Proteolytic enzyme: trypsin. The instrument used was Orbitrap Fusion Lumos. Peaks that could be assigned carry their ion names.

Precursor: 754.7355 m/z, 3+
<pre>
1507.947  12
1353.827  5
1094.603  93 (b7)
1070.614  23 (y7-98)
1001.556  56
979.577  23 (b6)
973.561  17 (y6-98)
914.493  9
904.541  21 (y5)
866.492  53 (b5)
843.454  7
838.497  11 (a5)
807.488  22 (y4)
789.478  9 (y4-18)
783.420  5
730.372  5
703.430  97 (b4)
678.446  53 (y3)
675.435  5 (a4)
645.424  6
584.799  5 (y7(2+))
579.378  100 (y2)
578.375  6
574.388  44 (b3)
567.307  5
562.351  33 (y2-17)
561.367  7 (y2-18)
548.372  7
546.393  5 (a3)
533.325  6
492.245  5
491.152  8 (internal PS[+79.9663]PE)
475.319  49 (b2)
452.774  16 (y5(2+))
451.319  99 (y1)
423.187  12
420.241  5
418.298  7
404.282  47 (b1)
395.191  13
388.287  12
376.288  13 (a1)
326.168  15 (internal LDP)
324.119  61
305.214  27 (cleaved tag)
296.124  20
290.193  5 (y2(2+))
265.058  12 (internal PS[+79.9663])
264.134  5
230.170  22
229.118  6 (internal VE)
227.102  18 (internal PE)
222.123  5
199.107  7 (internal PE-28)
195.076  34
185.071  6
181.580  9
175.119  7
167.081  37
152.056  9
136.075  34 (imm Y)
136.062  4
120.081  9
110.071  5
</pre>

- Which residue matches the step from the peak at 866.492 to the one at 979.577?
  For a gap of 113.085, the match is leucine or isoleucine (L/I), with residue mass 113.084.

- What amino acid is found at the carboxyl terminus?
  Lysine (K).

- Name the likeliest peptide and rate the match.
  [+304.2071]-VAVEYLDPS[+79.9663]PEVQK[+304.2071]
Conf.: very strong, 99%

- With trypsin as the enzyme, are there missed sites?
  Missed cleavages: none.

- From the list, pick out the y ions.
  y1, y2, y3, y4, y5 and y7.

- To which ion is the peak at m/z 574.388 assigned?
  The ion observed at m/z 574.388 is b3. It represents the first 3 residues (VAV), charge 1+.